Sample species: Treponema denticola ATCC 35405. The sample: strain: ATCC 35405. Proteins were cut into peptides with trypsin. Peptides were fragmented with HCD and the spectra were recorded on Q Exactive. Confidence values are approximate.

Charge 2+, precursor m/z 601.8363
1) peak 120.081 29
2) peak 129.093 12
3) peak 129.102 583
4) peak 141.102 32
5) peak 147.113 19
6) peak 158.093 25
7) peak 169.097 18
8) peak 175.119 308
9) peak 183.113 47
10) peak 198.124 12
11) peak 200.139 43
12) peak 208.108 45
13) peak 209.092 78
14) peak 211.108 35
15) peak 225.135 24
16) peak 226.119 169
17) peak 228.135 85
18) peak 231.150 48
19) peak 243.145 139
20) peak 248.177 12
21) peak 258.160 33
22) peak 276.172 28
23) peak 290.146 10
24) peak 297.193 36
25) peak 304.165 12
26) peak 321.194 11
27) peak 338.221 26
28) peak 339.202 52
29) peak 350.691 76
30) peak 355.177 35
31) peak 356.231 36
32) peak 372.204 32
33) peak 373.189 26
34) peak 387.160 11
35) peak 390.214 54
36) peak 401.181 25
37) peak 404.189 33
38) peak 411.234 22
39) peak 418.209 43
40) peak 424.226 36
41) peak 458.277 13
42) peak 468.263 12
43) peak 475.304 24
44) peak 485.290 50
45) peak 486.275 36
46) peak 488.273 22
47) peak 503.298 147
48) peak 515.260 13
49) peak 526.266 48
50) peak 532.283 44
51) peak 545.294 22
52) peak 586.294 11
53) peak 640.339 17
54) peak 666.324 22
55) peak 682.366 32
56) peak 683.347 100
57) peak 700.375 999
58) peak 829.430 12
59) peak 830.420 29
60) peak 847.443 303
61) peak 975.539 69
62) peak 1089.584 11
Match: INKFPAKNDR
Confidence: 0.99
Mods: none
Chemical formula: C53H87N17O15
Calculated monoisotopic mass: 1201.6568 Da
Error: +1.1 ppm
Share of listed intensity explained: 70%
Bond coverage: 8 of 9
Protein's organism: Treponema denticola
Fragment ions:
120.081 → immonium F
141.102 → PA-CO internal
158.093 → y1-NH3
169.097 → PA internal
175.119 → y1
200.139 → a2
211.108 → b2-NH3
228.135 → b2
243.145 → NK internal
248.177 → KF-CO internal
276.172 → KF internal
290.146 → y2
297.193 → PAK internal
338.221 → b3-H2O
339.202 → b3-NH3
350.691 → y6^2
356.231 → b3
387.160 → y3-NH3
390.214 → NKF internal
404.189 → y3
411.234 → PAKN internal
424.226 → y7^2
475.304 → a4
485.290 → b4-H2O
486.275 → b4-NH3
488.273 → y8^2
503.298 → b4
515.260 → y4-NH3
526.266 → PAKND internal
532.283 → y4
545.294 → y9^2
586.294 → y5-NH3
682.366 → y6-H2O
683.347 → y6-NH3
700.375 → y6
829.430 → y7-H2O
830.420 → y7-NH3
847.443 → y7
975.539 → y8
1089.584 → y9